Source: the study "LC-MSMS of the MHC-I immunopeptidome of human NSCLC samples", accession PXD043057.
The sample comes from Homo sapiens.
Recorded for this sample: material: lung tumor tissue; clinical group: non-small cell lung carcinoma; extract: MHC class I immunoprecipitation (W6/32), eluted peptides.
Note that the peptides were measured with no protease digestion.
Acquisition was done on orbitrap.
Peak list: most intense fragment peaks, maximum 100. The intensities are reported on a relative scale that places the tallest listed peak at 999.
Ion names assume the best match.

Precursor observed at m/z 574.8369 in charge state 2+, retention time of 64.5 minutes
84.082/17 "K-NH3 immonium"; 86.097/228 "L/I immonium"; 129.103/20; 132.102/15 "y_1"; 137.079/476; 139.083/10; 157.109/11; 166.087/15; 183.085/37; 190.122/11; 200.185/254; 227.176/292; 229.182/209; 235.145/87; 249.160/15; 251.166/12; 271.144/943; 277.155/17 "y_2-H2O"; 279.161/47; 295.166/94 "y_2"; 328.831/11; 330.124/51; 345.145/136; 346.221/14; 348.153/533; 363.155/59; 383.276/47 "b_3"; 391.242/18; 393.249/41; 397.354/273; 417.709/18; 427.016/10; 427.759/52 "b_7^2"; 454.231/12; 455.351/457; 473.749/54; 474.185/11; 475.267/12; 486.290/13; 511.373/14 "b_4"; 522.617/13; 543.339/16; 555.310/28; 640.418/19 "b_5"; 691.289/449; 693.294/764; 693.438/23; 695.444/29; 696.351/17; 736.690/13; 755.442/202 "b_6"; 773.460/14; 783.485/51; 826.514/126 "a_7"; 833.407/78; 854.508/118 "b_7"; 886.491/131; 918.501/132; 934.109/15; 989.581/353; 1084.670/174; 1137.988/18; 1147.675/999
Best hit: RLIKEDVYL - 90%
Mass error: -0.7 ppm
Share of listed intensity explained: 11%
From protein: Protein-tyrosine kinase 6 (PTK6, Q13882)
Location: 335-343
Protein's organism: Homo sapiens
Order not shown by the fragments: R1-I3